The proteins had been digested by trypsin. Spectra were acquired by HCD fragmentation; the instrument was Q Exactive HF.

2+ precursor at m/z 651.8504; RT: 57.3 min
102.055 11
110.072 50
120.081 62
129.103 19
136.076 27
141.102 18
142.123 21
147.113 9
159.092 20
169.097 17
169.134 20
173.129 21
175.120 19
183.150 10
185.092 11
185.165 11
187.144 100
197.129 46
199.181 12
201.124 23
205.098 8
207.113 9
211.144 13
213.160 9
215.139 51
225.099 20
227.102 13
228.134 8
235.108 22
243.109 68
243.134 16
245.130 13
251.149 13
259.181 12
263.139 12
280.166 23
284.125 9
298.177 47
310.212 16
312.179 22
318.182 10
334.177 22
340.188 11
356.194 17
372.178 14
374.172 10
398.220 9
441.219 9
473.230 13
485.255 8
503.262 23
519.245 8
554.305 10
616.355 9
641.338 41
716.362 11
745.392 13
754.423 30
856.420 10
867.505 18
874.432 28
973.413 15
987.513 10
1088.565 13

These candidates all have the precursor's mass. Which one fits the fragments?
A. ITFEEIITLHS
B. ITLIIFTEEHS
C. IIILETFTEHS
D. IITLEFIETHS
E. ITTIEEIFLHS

Option E, ITTIEEIFLHS.

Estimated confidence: confident, 99%
Peak labels:
- 187.144: a2
- 243.109: y2
- 120.081: F immonium
- 215.139: b2
- 110.072: H immonium
- 298.177: b3-H2O
- 197.129: b2-H2O
- 874.432: y7
- 503.262: y4
- 225.099: y2-H2O
- 356.194: y3
- 243.134: int IE
- 372.178: int IEE
- 1088.565: y9
- 745.392: y6
- 251.149: int LH
- 102.055: E immonium
- 987.513: y8
- 856.420: y7-H2O
- 398.220: int FLH
- 485.255: y4-H2O
- 519.245: int EEIF